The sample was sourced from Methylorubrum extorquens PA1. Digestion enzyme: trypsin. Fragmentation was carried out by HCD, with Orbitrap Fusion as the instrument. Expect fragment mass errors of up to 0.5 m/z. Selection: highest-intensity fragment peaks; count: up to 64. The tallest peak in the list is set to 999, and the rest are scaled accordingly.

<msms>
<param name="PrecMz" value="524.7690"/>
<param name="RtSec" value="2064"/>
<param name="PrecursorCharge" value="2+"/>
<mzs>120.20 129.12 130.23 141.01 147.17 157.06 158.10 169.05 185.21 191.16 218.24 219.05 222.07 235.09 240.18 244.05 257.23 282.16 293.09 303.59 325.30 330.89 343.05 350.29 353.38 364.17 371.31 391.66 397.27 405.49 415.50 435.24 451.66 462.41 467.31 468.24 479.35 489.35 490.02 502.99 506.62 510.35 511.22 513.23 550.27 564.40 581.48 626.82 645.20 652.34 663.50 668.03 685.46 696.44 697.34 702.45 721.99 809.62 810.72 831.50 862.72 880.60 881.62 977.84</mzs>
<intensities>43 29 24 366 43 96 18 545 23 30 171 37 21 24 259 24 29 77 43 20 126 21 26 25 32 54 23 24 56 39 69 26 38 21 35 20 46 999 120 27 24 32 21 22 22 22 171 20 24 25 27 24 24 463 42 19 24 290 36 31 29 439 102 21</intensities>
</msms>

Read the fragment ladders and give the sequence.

The 2+ precursor ion, m/z 524.7690, has neutral mass 1047.523 Da.

y ladder, starting at 19.018 for water plus a proton, read from the C-terminus:
y1 147.17: +128.15 = K/Q
y2 218.24: +71.07 = A
y4 510.35: +292.11 = tentatively E + Y, order unknown
y5 581.48: +71.13 = A
y6 696.44: +114.96 = D
y7 809.62: +113.18 = L/I
y8 880.60: +70.98 = A
Subtract the last y ion from the whole peptide (MH+): 167.93 = tentatively A + P, order unknown

b series, read from the N-terminus, beginning at a proton (1.007):
b2 169.05: +168.04 = tentatively A + P, order unknown
b3 240.18: +71.13 = A
b4 353.38: +113.20 = L/I
b? 702.45: +349.07 = tentatively W + Y, order unknown
b? 831.50: +129.05 = E
From the final b ion to the full peptide (MH+, water subtracted): 199.02 = tentatively A + K/Q, order unknown

b 702.45 plus y 510.35 differs from the neutral mass plus two protons by 163.26 = Y

Partial sequence: [gap 168.04]ALDAYEA(K/Q). Each L may be isoleucine.

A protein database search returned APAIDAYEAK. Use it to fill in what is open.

- AP: calculated 168.090, observed 168.04
Calculated mass 1047.524 Da; observed 1047.523 Da.

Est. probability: 99%
Peaks accounted for: y1 at 147.17; y2 at 218.24; y4 at 510.35; y5 at 581.48; y6 at 696.44; y7 at 809.62; y8 at 880.60; y9(2+) at 489.35; b2 at 169.05; b3 at 240.18; b4 at 353.38; b7 at 702.45; b8 at 831.50; y1-H2O at 129.12; y5-NH3 at 564.40; a2 at 141.01; a4 at 325.30; y6 M+1 at 697.34; y7 M+1 at 810.72; y8 M+1 at 881.62